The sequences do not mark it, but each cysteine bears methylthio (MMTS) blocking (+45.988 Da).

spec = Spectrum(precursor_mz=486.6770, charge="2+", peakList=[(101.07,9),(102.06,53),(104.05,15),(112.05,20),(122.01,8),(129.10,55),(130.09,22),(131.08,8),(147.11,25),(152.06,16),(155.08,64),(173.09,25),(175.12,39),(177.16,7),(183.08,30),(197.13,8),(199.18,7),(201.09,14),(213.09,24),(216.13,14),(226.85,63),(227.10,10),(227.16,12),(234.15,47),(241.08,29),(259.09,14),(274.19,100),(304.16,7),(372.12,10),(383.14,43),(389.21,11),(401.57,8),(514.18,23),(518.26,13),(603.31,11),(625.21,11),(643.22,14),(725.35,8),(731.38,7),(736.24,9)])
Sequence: EAEEMCSK
How sure: firm, 99%
Modifications: only the fixed ones; Error: -0.4 ppm; Cleavages seen: 6 of 7; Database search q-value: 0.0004; Neutral mass: 971.339 Da
What each peak is: y1 at 147.11; y2 at 234.15; y3 at 383.14; y4 at 514.18; y5 at 643.22; b2 at 201.09; y1-H2O at 129.10; y1-NH3 at 130.09; y2-H2O at 216.13; y5-H2O at 625.21; b2-H2O at 183.08; a1 at 102.06; a2 at 173.09; imm M at 104.05

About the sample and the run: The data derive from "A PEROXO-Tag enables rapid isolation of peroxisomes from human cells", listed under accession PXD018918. The sample under study is from Homo sapiens. The study introduces a peroxisome-targeted 3XHA epitope tag (PEROXO-Tag) and an anti-HA immunoprecipitation workflow for rapid isolation of peroxisomes from HEK293T cells, characterised by proteomics. Digested with trypsin. Spectra were acquired on Q Exactive HF-X.